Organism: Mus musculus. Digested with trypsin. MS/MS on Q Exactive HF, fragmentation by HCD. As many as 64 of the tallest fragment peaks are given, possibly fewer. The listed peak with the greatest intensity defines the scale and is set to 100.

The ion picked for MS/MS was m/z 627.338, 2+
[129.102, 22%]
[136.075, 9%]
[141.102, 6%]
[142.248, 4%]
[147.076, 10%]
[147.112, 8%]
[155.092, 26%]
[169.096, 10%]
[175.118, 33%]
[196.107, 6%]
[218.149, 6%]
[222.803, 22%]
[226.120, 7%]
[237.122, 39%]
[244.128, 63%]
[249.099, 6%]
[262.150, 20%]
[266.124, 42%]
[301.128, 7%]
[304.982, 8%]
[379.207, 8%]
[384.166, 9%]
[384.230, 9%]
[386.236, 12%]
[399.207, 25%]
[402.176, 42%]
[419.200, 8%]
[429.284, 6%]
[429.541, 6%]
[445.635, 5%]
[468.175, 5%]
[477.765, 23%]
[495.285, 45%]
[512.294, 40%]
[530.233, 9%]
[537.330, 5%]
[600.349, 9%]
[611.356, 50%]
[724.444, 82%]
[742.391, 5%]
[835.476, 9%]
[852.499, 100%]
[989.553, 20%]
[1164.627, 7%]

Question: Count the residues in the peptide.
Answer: 10 residues.

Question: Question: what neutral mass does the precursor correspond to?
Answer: By the relation M = (m/z − 1.00728) × 2, M is 1252.661 Da.

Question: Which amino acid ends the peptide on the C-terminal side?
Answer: That is arginine (R).

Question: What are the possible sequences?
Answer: TYHQLVLHSR
Estimated probability: 0.99

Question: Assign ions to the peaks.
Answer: 175.118 y1, 262.150 y2, 399.207 y3, 512.294 y4, 611.356 y5, 724.444 y6, 852.499 y7, 989.553 y8, 495.285 y8++, 402.176 b3, 530.233 b4, 742.391 b6, 835.476 y7-NH3, 384.166 b3-H2O, 237.122 a2, 266.124 int. HQ, 301.128 int. YH, 379.207 int. HQL, 136.075 immonium Y